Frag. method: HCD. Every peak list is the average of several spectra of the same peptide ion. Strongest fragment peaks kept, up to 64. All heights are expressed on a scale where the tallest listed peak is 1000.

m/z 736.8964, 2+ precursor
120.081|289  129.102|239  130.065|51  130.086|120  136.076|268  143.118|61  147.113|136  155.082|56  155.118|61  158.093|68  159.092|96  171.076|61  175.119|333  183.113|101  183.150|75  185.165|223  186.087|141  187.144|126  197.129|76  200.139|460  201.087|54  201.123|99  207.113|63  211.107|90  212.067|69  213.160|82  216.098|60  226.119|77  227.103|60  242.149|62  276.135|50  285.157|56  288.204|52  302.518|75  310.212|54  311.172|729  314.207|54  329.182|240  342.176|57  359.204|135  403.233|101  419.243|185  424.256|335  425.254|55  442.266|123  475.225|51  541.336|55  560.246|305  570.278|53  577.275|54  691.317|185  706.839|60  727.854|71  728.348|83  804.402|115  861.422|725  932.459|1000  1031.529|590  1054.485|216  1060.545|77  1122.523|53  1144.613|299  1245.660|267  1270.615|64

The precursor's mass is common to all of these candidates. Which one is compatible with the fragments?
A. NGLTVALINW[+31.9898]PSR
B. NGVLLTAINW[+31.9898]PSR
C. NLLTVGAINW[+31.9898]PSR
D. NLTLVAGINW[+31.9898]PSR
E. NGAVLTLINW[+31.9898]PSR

The answer is D.

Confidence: very high
Annotated peaks:
mz,ion
158.093,y1-NH3
159.092,W immonium
175.119,y1
185.165,int LV-CO
200.139,a2
211.107,b2-NH3
213.160,int LV
242.149,int AGI
285.157,int GIN
311.172,b3-H2O
314.207,int TLV
329.182,b3
342.176,y3-NH3
359.204,y3
424.256,b4-H2O
425.254,b4-H2O M+1
442.266,b4
541.336,b5
560.246,y4-NH3
577.275,y4
691.317,y5
804.402,y6
861.422,y7
932.459,y8
1031.529,y9
1144.613,y10
1245.660,y11